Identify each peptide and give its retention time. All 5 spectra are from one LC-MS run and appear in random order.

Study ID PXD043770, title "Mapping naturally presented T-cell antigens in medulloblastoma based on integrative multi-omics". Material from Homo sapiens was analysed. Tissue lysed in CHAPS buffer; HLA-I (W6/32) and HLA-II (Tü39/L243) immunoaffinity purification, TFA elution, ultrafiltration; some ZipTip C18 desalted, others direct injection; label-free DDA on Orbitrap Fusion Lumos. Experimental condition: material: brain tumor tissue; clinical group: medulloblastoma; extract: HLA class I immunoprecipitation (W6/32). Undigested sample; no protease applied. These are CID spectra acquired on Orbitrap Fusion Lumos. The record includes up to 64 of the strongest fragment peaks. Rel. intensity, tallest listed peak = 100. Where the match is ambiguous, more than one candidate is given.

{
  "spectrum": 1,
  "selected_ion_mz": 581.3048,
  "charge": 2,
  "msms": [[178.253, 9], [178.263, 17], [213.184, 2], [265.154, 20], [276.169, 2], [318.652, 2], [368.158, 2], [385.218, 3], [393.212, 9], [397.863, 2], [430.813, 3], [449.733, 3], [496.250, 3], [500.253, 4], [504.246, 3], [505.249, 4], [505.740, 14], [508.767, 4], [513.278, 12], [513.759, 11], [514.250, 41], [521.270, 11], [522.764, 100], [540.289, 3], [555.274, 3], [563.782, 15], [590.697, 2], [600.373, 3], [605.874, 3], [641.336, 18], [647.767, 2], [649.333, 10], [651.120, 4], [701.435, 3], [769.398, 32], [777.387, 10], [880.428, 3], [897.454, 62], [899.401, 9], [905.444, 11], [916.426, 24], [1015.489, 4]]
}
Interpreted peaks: 265.154 y2 | 393.212 y3 | 521.270 y4 | 649.333 y5 | 777.387 y6 | 905.444 y7 | 385.218 b3 | 513.278 b4 | 641.336 b5 | 769.398 b6 | 897.454 b7 | 522.764 b8 2+ | 504.246 y4-NH3 | 496.250 b4-NH3 | 880.428 b7-NH3 | 513.759 b8-H2O 2+ | 514.250 b8-NH3 2+
Shortlist:
#1 KQQQQQQFV: 0.99
Recorded at 24.8 min

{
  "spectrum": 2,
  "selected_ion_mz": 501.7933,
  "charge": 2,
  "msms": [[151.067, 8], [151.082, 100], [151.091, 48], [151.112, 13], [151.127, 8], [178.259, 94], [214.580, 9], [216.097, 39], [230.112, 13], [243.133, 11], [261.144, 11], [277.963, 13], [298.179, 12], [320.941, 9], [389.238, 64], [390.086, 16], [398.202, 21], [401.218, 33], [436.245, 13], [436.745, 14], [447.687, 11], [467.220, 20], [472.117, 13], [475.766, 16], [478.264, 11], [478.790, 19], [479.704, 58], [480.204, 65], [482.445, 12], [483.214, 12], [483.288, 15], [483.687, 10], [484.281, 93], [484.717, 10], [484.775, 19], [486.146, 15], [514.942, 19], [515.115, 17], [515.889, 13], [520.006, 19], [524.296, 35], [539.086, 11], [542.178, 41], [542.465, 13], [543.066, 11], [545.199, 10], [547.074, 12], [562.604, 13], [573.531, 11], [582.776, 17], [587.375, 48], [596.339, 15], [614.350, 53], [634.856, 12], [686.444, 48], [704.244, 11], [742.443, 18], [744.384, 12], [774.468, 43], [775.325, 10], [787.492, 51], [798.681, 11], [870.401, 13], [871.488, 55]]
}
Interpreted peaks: 261.144 y2 | 389.238 y3 | 587.375 y5 | 686.444 y6 | 787.492 y7 | 216.097 b2 | 614.350 b6 | 742.443 b7 | 871.488 b8 | 436.245 b8 2+ | 243.133 y2-H2O | 398.202 b4-H2O | 596.339 b6-H2O | 436.745 b8 2+ isotope
Shortlist:
#1 SQTVVVKEI: 0.99
Recorded at 39.2 min

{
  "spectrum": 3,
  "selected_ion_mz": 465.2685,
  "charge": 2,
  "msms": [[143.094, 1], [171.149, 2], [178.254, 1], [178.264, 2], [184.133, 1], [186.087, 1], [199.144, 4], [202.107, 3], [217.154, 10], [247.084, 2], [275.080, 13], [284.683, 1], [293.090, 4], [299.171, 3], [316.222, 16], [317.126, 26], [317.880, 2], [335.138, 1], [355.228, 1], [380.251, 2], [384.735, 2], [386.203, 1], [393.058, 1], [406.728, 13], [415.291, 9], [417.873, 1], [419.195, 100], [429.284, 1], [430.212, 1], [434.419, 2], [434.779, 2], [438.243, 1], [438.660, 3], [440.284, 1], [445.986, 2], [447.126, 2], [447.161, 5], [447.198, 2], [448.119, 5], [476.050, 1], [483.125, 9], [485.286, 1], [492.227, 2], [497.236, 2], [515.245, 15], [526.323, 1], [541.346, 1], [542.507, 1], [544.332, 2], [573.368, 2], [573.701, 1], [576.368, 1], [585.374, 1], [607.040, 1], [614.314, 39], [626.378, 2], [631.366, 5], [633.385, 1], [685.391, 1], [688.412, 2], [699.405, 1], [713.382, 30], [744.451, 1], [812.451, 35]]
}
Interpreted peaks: 217.154 y2 | 316.222 y3 | 415.291 y4 | 544.332 y5 | 631.366 y6 | 744.451 y7 | 186.087 b2 | 299.171 b3 | 386.203 b4 | 515.245 b5 | 614.314 b6 | 713.382 b7 | 812.451 b8 | 199.144 y2-H2O | 526.323 y5-H2O | 497.236 b5-H2O | 685.391 a7
Shortlist:
#1 GQISEVVVV: 0.99
Recorded at 60.7 min

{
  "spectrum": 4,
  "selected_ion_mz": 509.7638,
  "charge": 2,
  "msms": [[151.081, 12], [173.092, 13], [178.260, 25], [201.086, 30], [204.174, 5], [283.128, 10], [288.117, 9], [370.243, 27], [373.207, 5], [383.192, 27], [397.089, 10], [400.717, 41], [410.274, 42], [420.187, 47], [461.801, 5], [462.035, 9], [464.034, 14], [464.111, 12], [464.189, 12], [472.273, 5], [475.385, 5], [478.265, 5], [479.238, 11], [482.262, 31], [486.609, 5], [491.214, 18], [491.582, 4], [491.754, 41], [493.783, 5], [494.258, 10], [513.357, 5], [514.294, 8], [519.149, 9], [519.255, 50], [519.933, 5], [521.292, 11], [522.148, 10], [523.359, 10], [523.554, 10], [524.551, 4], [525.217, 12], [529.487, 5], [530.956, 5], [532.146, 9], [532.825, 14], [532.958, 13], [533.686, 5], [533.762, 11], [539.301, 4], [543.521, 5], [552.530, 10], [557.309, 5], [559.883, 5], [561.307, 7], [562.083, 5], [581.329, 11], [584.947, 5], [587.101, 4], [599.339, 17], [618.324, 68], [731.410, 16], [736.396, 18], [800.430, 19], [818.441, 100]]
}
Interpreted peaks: 283.128 y2 | 420.187 y3 | 519.255 y4 | 618.324 y5 | 731.410 y6 | 818.441 y7 | 201.086 b2 | 288.117 b3 | 599.339 b6 | 736.396 b7 | 800.430 y7-H2O | 400.717 y7-H2O 2+ | 383.192 b4-H2O | 482.262 b5-H2O | 581.329 b6-H2O | 173.092 a2
Shortlist:
#1 AESIVVHTY: 0.99
Recorded at 40.3 min

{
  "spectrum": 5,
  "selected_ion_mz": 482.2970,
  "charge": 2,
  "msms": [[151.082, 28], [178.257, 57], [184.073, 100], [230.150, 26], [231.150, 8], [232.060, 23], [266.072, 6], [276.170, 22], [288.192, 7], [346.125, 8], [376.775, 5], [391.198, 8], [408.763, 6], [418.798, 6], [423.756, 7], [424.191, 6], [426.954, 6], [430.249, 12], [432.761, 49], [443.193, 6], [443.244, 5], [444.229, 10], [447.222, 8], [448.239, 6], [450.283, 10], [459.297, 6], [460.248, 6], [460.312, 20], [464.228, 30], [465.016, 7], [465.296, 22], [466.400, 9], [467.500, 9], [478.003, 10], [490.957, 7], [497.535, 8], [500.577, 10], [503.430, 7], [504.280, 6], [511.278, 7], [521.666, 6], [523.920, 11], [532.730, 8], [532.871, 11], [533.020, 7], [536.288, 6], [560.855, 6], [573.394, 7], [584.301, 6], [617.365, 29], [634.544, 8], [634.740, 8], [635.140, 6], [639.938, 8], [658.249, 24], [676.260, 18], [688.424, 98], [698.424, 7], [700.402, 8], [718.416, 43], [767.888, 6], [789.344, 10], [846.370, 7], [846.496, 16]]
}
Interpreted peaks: 460.312 y4 | 573.394 y5 | 688.424 y6 | 408.763 y7 2+ | 276.170 b2 | 391.198 b3 | 504.280 b4 | 617.365 b5 | 718.416 b6 | 423.756 b7 2+ | 700.402 b6-H2O
Shortlist:
#1 FKDIITKV: 0.99
Recorded at 47.9 min